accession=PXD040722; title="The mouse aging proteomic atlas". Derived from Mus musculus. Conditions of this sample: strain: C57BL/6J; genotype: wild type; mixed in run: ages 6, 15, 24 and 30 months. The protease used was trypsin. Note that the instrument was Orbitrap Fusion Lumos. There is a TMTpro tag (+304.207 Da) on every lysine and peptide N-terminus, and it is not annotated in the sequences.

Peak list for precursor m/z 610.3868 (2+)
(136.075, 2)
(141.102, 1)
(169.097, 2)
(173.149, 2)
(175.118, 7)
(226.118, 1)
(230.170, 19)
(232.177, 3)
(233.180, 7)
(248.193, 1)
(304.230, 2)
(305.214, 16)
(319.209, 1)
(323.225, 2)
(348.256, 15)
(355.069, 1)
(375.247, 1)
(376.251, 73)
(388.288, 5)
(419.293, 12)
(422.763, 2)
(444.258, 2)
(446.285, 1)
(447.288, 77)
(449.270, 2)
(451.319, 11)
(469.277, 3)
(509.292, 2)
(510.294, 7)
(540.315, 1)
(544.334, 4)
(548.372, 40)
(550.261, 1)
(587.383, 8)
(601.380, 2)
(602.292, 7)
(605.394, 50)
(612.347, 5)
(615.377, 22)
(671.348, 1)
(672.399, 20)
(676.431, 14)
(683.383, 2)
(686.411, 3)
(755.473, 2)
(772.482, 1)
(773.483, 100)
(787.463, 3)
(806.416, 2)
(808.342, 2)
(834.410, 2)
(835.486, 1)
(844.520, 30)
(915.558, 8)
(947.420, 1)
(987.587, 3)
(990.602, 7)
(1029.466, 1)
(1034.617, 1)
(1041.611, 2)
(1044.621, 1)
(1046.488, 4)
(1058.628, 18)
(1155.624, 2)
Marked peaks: 773.483 y5, 447.288 b2, 376.251 b1, 548.372 y2, 844.520 y6, 672.399 b5, 305.214 whole tag, 348.256 a1, 419.293 a2, 451.319 y1, 422.763 y6 2+, 169.097 int(AP), 601.380 p-H2O 2+, 226.118 int(GAP), 141.102 int(AP-CO)
Candidate peptides:
1) AAGAPPK | moderate, 65%
Precursor neutral mass: 1218.759 Da